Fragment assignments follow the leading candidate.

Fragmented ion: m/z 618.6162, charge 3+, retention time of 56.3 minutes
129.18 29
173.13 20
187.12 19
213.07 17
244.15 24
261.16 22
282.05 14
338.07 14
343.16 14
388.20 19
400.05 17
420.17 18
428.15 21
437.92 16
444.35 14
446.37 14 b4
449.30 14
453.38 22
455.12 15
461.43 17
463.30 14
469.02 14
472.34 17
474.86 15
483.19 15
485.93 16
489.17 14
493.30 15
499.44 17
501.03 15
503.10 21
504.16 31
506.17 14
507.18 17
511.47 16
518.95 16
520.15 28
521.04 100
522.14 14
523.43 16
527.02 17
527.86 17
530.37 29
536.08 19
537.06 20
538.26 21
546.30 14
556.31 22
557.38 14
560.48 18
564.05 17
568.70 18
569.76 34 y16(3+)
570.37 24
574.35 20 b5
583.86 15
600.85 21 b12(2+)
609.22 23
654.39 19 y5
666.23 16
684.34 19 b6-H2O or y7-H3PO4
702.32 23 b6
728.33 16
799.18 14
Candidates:
- FPNSQQPDSAGASS(+79.97)PKR (about even)
- FPNS(+79.97)QQPDSAGASSPKR (less likely)
The peaks do not settle the modification site.
Source protein: SRP-independent targeting protein 1 (SND1, Q04007); Position in protein: 556-572; Observed mass: 1852.827 Da

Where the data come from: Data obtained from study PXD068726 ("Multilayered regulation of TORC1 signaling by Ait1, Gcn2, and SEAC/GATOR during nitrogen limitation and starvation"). The sample under study is from Saccharomyces cerevisiae. The digesting enzyme was trypsin. Which instrument? Orbitrap Fusion Lumos. Fragments were measured at unit resolution, so match them within 0.5 m/z.